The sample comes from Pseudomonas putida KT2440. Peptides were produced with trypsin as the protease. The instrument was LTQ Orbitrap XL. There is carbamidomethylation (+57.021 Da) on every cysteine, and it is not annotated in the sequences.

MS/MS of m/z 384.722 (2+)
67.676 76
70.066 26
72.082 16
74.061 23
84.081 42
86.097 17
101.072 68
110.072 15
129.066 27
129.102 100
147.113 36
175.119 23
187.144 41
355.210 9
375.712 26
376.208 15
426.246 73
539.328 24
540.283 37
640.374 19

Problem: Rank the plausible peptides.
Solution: GATIAHAK, near certain, 99%

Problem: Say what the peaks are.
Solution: 147.113 is y1, 355.210 is y3, 426.246 is y4, 539.328 is y5, 640.374 is y6, 129.066 is b2, 129.102 is y1-18, 101.072 is a2, 375.712 is prec-18^2, 376.208 is prec-17^2, 74.061 is immonium T, 84.081 is immonium K-17, 86.097 is immonium L/I, 110.072 is immonium H

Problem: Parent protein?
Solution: AMP nucleosidase (PP_3662, Q88GQ6), residues 198 to 205.